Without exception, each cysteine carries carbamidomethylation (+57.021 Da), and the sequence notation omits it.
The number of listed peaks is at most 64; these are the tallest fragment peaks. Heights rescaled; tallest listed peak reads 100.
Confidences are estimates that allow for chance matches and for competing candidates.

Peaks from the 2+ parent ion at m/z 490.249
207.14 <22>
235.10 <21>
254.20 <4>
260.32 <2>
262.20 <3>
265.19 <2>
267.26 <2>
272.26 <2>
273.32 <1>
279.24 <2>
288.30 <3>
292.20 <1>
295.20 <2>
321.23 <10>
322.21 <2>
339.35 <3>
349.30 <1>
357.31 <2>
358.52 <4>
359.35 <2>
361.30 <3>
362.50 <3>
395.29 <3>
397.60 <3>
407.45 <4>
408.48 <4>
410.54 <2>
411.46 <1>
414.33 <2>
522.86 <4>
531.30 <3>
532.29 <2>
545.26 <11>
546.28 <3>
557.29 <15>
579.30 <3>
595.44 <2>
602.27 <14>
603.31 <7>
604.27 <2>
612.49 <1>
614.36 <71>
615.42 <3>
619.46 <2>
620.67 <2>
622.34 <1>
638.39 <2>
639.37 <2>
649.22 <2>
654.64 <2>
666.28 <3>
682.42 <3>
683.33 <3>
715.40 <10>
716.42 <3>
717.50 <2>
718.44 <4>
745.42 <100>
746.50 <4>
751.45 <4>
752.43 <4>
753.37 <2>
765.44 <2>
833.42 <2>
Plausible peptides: {"AYMGPVVDK": "99%"}
Chemical formula: C44H70N10O13S | Backbone bonds with an ion: 5 of 8 | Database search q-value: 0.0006
Matched peaks: 207.14 -> a2; 235.10 -> b2; 262.20 -> y2; 361.30 -> y3; 557.29 -> y5; 602.27 -> b6-NH3; 603.31 -> b6-NH3+i; 614.36 -> y6; 615.42 -> y6+i; 718.44 -> b7; 745.42 -> y7; 746.50 -> y7+i

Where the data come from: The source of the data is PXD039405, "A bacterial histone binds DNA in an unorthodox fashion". Conditions of this sample: organism: Bdellovibrio bacteriovorus; material: cells; extract: sucrose gradient top fraction (soluble cytosolic proteins); method: LTQ Orbitrap Velos, CID, 120 min stepped gradient. Protease: trypsin. The peptide ions were fragmented by CID. Fragment tolerance: 0.5 m/z.